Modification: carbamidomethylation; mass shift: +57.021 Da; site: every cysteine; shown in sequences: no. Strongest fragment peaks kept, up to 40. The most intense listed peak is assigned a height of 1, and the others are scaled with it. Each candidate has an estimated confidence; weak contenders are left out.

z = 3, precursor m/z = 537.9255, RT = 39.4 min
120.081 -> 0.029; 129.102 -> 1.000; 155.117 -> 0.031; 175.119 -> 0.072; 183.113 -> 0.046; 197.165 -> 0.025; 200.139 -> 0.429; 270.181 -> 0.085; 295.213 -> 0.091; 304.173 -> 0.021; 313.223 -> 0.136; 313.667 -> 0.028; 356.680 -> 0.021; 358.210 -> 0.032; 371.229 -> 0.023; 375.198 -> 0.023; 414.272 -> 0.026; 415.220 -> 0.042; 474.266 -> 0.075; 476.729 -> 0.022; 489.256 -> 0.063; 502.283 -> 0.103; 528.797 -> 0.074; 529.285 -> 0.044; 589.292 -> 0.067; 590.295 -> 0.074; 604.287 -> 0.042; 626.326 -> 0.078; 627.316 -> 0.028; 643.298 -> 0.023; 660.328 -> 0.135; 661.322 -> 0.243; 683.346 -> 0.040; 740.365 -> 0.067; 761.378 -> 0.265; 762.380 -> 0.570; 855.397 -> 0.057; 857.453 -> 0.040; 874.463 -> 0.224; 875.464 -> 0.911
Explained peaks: 358.210 is y4, 626.326 is y7 +PNG, 313.667 is y7^2+, 683.346 is y8 +G, 740.365 is y9 +G, 855.397 is y10 +N[Deamidated], 476.729 is y11^2+ +P, 304.173 is b2 +RF, 489.256 is b4 +GQ, 660.328 is b6 +NG, 129.102 is y1-H2O, 643.298 is b6-NH3, 120.081 is Imm-F
Likeliest peptide: RFGQNGPN[Deamidated]GGPNGPGGK
Confidence: probable, 90%
Alternative assignments: n/a
Monoisotopic mass: 1610.7550 Da
Mass error: -0.2 ppm
Bond coverage: 8 of 16
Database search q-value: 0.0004
Observed mass: 1610.755 Da

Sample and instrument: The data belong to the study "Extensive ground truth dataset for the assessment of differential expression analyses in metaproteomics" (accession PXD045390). The sample was digested using trypsin. How were the spectra acquired? On Orbitrap Exploris 480, using HCD.